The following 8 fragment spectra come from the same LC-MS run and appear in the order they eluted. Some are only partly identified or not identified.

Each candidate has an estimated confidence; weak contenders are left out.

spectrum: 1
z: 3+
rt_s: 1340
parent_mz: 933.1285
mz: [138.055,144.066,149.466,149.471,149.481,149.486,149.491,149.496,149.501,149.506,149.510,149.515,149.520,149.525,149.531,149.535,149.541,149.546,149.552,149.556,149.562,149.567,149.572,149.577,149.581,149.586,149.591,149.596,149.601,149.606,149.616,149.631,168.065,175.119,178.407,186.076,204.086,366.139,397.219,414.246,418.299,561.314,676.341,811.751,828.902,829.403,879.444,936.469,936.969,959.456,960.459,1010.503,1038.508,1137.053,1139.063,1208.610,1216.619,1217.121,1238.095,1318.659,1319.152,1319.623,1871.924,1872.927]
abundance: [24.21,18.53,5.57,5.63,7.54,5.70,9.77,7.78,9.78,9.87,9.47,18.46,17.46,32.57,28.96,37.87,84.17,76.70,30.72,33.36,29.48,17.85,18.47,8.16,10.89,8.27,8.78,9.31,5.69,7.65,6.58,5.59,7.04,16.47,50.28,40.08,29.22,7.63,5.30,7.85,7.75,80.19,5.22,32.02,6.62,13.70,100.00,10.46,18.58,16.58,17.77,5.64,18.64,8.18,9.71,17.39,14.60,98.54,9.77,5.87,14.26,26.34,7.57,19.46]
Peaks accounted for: no assignments
Matches: unknown
Measured neutral mass: 2796.364 Da

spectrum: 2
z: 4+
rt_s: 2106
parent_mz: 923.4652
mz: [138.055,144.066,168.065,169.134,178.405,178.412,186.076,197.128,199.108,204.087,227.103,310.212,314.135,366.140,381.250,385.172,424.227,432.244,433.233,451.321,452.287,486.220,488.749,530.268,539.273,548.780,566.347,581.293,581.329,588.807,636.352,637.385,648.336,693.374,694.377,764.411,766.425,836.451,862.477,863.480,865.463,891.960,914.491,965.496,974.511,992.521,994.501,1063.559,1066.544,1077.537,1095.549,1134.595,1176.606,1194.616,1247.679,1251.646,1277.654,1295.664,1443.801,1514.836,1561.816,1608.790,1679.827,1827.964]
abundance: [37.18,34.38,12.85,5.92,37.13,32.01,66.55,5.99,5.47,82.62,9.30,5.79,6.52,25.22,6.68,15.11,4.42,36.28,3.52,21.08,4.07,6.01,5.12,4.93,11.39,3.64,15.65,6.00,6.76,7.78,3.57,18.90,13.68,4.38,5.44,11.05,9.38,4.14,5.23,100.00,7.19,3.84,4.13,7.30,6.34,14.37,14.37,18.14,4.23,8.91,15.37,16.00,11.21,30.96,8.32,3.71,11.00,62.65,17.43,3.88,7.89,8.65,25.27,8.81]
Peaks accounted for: [(138.055, "ox HexNAc fragment"), (144.066, "ox HexNAc fragment"), (168.065, "ox HexNAc-2H2O"), (169.134, "int. PV-28"), (186.076, "ox HexNAc-H2O"), (197.128, "int. PV"), (199.108, "int. TP"), (204.087, "ox HexNAc"), (227.103, "int. EP"), (310.212, "int. PVL"), (314.135, "int. PSE"), (366.140, "ox HexHexNAc"), (381.250, "int. APVL"), (385.172, "int. PSEA"), (432.244, "y5^2"), (451.321, "y1"), (452.287, "int. PVLAA"), (566.347, "y2"), (581.293, "int. PSEAPV"), (581.329, "int. PVLAAE"), (636.352, "b3"), (637.385, "y3"), (693.374, "b4"), (764.411, "b5"), (766.425, "y4"), (863.480, "y5"), (865.463, "b6"), (914.491, "y15^2"), (974.511, "y6-18"), (992.521, "y6"), (994.501, "b7"), (1063.559, "y7"), (1077.537, "b8-18"), (1095.549, "b8"), (1134.595, "y8"), (1176.606, "b9-18"), (1194.616, "b9"), (1247.679, "y9"), (1277.654, "b10-18"), (1295.664, "b10"), (1443.801, "y11"), (1514.836, "y12"), (1561.816, "Y0^2"), (1608.790, "b13"), (1679.827, "b14"), (1827.964, "y15")]
Matches:
* (tmtpro)-TETGATETVTPSEAPVLAAEPEADK(tmtpro) with O-linked sugar of composition HexNAc2Hex1 (+568.212 Da) (unlocalised) (0.90)
Measured neutral mass: 3689.832 Da

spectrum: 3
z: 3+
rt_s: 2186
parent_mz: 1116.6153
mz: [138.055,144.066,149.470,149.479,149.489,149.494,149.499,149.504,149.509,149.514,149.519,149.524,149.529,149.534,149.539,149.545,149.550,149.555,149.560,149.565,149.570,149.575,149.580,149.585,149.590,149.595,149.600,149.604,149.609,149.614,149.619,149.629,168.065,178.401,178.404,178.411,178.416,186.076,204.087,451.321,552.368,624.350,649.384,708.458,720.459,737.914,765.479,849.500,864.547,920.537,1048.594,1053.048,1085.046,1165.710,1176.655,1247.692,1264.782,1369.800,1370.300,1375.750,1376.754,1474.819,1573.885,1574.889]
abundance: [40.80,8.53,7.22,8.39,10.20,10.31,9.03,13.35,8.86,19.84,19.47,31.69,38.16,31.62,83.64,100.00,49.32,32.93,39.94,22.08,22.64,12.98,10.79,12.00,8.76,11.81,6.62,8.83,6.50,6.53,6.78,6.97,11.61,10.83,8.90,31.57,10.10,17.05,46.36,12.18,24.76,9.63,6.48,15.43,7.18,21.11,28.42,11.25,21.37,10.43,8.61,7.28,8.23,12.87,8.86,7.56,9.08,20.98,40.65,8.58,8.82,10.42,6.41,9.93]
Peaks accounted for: [(138.055, "ox HexNAc fragment"), (144.066, "ox HexNAc fragment"), (168.065, "ox HexNAc-2H2O"), (186.076, "ox HexNAc-H2O"), (204.087, "ox HexNAc"), (451.321, "y1"), (552.368, "y2"), (649.384, "b4"), (708.458, "y4"), (765.479, "y5"), (849.500, "b6"), (864.547, "y6"), (920.537, "b7"), (1048.594, "b8"), (1165.710, "y9"), (1176.655, "b9"), (1247.692, "b10"), (1264.782, "y10"), (1369.800, "Y0^2"), (1370.300, "Y0^2 13C"), (1375.750, "b11"), (1376.754, "b11 13C"), (1474.819, "b12"), (1573.885, "b13"), (1574.889, "b13 13C")]
Matches:
* (tmtpro)-SGTVTVAQQAQVVTTVVGGVTK(tmtpro) with O-linked sugar of composition HexNAc3 (+609.238 Da); the site is not settled (0.90)
Measured neutral mass: 3346.824 Da

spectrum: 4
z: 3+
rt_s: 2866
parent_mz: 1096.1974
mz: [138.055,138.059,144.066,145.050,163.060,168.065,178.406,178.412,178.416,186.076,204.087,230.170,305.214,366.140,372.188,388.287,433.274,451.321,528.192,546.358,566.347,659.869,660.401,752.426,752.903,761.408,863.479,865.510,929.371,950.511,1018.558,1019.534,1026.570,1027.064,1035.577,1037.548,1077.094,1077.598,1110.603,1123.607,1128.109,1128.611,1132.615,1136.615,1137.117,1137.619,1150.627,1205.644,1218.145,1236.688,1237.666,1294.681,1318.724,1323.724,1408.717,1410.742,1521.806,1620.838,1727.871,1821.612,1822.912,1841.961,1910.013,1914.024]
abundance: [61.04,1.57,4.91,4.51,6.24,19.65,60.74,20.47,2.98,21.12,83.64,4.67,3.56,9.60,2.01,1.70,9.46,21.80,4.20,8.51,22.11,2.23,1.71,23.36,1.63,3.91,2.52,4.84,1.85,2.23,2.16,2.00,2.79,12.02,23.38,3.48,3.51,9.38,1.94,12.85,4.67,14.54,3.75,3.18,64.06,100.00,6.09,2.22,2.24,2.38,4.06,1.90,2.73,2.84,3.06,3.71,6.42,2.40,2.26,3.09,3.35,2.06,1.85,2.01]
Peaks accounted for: [(138.055, "ox HexNAc fragment"), (144.066, "ox HexNAc fragment"), (168.065, "ox HexNAc-2H2O"), (186.076, "ox HexNAc-H2O"), (204.087, "ox HexNAc"), (305.214, "whole tag"), (366.140, "ox HexHexNAc"), (372.188, "int. ISGN"), (433.274, "b1"), (451.321, "y1"), (528.192, "ox Hex2HexNAc"), (546.358, "b2"), (566.347, "y2"), (660.401, "b3"), (752.426, "y3"), (865.510, "y4"), (1018.558, "y6-18"), (1035.577, "Y0^2"), (1123.607, "y7"), (1137.117, "Y1^2"), (1137.619, "Y1^2 13C"), (1205.644, "b9"), (1236.688, "y8"), (1318.724, "b10"), (1323.724, "y9")]
Matches:
* (tmtpro)-QIN(HexNAc2Hex5)SSISGNLWDK(tmtpro) (0.90)
Monoisotopic mass: 3285.5631 Da
Precursor error: +2.2 ppm
Backbone bonds with an ion: 10 of 12
Measured neutral mass: 3285.570 Da
Residues the ladder does not order: S7-N9

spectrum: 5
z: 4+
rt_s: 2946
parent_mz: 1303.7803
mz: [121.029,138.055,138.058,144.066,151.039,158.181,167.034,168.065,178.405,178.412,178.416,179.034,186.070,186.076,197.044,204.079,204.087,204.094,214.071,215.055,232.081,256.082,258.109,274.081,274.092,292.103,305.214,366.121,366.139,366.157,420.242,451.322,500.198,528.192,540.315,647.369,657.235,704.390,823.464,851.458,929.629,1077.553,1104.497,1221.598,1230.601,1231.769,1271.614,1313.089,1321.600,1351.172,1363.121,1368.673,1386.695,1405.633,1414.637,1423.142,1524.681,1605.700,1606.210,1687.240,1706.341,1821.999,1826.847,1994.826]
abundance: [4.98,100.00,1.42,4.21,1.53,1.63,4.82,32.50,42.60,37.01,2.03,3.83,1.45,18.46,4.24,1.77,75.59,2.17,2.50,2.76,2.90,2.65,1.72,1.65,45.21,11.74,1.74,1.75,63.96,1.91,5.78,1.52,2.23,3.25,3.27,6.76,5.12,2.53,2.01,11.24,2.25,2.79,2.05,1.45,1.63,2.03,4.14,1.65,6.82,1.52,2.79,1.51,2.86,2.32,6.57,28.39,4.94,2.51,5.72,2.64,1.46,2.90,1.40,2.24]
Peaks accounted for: [(138.055, "ox HexNAc fragment"), (144.066, "ox HexNAc fragment"), (168.065, "ox HexNAc-2H2O"), (186.076, "ox HexNAc-H2O"), (204.087, "ox HexNAc"), (258.109, "int. QE"), (274.092, "ox NeuAc-H2O"), (292.103, "ox NeuAc"), (305.214, "whole tag"), (366.139, "ox HexHexNAc"), (420.242, "b1"), (528.192, "ox Hex2HexNAc"), (647.369, "b4"), (657.235, "ox HexHexNAcNeuAc"), (704.390, "b5"), (823.464, "a6"), (851.458, "b6"), (1077.553, "b8"), (1321.600, "Y0^2"), (1368.673, "b10"), (1423.142, "Y1^2"), (1524.681, "Y2^2"), (1605.700, "Y3^2"), (1606.210, "Y3^2 13C")]
Matches:
* (tmtpro)-DAGVGFPEYQEEDN(HexNAc5Hex6NeuAc2)STYNFR (0.90)
Monoisotopic mass: 5211.0940 Da
Precursor error: -0.4 ppm
Backbone bonds with an ion: 6 of 19
Measured neutral mass: 5211.092 Da
Residues the ladder does not order: A2-V4, P7-E8, Y9-Q10, E11-R20

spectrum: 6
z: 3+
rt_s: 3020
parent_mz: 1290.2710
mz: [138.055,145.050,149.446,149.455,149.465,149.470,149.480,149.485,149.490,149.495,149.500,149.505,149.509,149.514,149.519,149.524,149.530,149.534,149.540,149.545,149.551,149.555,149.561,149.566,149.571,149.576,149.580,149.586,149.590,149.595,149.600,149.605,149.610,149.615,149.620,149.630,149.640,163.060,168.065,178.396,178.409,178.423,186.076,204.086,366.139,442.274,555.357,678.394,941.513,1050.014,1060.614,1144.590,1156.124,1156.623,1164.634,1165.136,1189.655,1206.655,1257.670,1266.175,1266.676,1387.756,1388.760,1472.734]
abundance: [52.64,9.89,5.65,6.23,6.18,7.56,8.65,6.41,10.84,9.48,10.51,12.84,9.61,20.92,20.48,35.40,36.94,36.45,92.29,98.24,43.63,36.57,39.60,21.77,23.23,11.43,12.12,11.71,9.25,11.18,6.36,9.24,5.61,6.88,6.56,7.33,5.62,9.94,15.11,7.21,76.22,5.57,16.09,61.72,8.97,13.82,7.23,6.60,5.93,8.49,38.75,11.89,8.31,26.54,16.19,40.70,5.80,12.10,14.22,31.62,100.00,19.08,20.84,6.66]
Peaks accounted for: [(138.055, "ox HexNAc fragment"), (168.065, "ox HexNAc-2H2O"), (186.076, "ox HexNAc-H2O"), (204.086, "ox HexNAc"), (366.139, "ox HexHexNAc"), (442.274, "b1"), (555.357, "b2"), (678.394, "y6"), (941.513, "b6"), (1060.614, "y10"), (1164.634, "Y0^2"), (1165.136, "Y0^2 13C"), (1189.655, "y11"), (1266.175, "Y1^2"), (1387.756, "y13"), (1388.760, "y13 13C")]
Matches:
* (tmtpro)-HLN(HexNAc2Hex7)ASNPTEPATIIFTAAR (0.90)
Monoisotopic mass: 3867.7843 Da
Precursor error: +1.8 ppm
Backbone bonds with an ion: 6 of 18
Measured neutral mass: 3867.791 Da
Residues the ladder does not order: N3-N6, P7-T8, P10-I13, I14-R19

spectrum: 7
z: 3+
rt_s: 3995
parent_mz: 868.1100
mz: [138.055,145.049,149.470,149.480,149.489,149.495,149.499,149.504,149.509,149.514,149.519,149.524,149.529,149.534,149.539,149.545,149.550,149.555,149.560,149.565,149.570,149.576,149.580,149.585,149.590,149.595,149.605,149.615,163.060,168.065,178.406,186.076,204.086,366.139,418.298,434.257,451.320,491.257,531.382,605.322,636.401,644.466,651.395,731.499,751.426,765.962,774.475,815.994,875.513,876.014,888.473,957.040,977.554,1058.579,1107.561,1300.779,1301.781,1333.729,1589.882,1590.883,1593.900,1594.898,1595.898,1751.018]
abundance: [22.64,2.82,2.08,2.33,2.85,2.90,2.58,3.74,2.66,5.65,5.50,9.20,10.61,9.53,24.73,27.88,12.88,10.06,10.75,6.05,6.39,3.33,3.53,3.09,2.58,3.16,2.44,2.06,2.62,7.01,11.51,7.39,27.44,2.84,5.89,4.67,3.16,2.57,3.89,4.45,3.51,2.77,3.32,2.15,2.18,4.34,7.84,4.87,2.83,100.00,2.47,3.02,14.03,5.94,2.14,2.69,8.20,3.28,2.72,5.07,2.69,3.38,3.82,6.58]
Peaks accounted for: [(138.055, "ox HexNAc fragment"), (168.065, "ox HexNAc-2H2O"), (186.076, "ox HexNAc-H2O"), (204.086, "ox HexNAc"), (366.139, "ox HexHexNAc"), (418.298, "b1"), (491.257, "y4"), (531.382, "b2"), (644.466, "b3"), (731.499, "b4"), (774.475, "Y0^2"), (876.014, "Y1^2"), (977.554, "Y2^2"), (1058.579, "Y3^2"), (1751.018, "Y1")]
Matches:
* (tmtpro)-LLLSIN(HexNAc2Hex4)VTNTR (0.90)
Monoisotopic mass: 2601.3068 Da
Precursor error: +0.5 ppm
Backbone bonds with an ion: 5 of 10
Measured neutral mass: 2601.308 Da
Residues the ladder does not order: I5-V7, T8-R11

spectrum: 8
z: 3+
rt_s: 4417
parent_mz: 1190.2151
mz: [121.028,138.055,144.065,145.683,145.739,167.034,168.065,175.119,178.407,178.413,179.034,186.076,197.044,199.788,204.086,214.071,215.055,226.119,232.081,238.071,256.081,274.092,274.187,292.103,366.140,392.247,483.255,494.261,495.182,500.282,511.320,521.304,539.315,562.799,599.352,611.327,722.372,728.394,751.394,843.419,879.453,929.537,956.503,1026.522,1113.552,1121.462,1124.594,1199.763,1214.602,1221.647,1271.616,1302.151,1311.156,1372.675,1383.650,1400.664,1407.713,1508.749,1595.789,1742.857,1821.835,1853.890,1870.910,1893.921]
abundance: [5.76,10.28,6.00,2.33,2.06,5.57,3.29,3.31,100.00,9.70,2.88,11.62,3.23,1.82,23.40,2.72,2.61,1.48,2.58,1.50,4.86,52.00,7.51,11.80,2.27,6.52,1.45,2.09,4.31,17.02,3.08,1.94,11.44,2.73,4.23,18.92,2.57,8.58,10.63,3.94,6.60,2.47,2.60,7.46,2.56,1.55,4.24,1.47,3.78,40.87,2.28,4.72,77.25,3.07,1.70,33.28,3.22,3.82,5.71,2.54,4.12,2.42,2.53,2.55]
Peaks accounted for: [(138.055, "ox HexNAc fragment"), (144.065, "ox HexNAc fragment"), (168.065, "ox HexNAc-2H2O"), (175.119, "y1"), (186.076, "ox HexNAc-H2O"), (204.086, "ox HexNAc"), (274.092, "ox NeuAc-H2O"), (274.187, "y2"), (292.103, "ox NeuAc"), (366.140, "ox HexHexNAc"), (392.247, "b1"), (483.255, "y4-17"), (494.261, "int. PPALD"), (500.282, "y4"), (511.320, "a2"), (521.304, "b2-18"), (539.315, "b2"), (562.799, "y10^2"), (599.352, "y5"), (611.327, "y11^2"), (728.394, "y6"), (751.394, "b4"), (843.419, "y7"), (879.453, "b5"), (956.503, "y8"), (1026.522, "b6"), (1113.552, "b7"), (1124.594, "y10"), (1214.602, "b8"), (1221.647, "y11"), (1271.616, "b9"), (1311.156, "Y0^2"), (1372.675, "a10"), (1383.650, "b10-17"), (1400.664, "b10"), (1407.713, "y13"), (1508.749, "y14"), (1595.789, "y15"), (1742.857, "y16"), (1853.890, "y17-17"), (1870.910, "y17"), (1893.921, "b15")]
Matches:
* (tmtpro)-SFPDQFSTGEPPALDEVPEVR with O-linked sugar of composition HexNAc1Hex1NeuAc2 (+947.323 Da); the site is not settled (0.90)
Measured neutral mass: 3567.623 Da

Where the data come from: Sample source (organism): Homo sapiens. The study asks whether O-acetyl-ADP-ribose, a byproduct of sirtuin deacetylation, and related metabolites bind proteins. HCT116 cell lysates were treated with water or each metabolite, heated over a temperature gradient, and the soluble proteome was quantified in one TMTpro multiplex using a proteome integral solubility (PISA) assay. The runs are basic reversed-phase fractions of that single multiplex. Proteins were digested with trypsin. Precursors were fragmented using HCD; instrument: Orbitrap Fusion Lumos.